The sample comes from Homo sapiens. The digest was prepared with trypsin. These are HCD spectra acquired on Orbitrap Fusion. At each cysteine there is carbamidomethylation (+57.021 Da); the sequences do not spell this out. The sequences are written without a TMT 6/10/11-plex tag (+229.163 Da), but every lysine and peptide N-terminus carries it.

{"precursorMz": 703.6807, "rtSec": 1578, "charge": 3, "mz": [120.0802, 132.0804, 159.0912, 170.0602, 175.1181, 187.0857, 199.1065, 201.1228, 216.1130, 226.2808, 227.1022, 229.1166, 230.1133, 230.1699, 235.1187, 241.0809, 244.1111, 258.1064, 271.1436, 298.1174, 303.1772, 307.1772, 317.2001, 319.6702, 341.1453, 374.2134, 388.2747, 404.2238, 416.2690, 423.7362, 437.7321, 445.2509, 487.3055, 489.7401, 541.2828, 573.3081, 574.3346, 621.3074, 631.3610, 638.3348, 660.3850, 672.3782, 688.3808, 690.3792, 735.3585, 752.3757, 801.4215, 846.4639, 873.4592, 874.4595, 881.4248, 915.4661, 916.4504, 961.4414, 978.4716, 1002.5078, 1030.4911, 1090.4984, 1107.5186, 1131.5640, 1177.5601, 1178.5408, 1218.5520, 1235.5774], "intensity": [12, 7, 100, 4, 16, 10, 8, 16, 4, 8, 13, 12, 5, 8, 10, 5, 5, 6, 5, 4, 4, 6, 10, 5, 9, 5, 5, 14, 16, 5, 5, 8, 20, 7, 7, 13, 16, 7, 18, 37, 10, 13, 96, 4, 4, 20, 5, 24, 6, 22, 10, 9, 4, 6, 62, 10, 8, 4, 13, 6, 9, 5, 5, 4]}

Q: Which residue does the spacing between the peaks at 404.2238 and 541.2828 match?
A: The interval measures 137.0590 and matches histidine (H), residue mass 137.0589.

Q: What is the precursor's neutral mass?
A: First m/z − 1.00728, then × 3: 2108.020 Da.

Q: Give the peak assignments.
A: 159.0912 -> immonium W, 688.3808 -> b6, 978.4716 -> y8, 638.3348 -> y5, 846.4639 -> a7, 874.4595 -> b7, 487.3055 -> b3, 752.3757 -> y6, 631.3610 -> b5, 416.2690 -> b2, 574.3346 -> b4, 175.1181 -> y1, 404.2238 -> y3, 1107.5186 -> y9, 227.1022 -> EP internal, 317.2001 -> b1, 881.4248 -> y7, 1002.5078 -> b8, 660.3850 -> a6, 235.1187 -> PH internal, 341.1453 -> PEN internal, 199.1065 -> EP-CO internal, 230.1699 -> whole tag, 489.7401 -> y8^2+, 621.3074 -> y5-NH3, 541.2828 -> y4, 1131.5640 -> b9, 961.4414 -> y8-NH3, 258.1064 -> QE internal, 388.2747 -> a2, 230.1133 -> TQ internal, 271.1436 -> y4^2+, 1218.5520 -> y10-NH3, 319.6702 -> y5^2+, 303.1772 -> y2, 1235.5774 -> y10, 735.3585 -> y6-NH3, 1090.4984 -> y9-NH3

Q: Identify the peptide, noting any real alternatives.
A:
#1 SVASGGWQEPENPHTQR | 99%

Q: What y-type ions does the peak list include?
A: y1, y2, y3, y4, y5, y6, y7, y8, y9 and y10.

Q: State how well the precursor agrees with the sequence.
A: The m/z should be 703.6819 in theory, so the error is -1.7 ppm.

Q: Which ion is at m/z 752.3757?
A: m/z 752.3757: y6, the last 6 residues (NPHTQR), charge 1+.

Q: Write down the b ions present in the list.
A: b1, b2, b3, b4, b5, b6, b7, b8 and b9.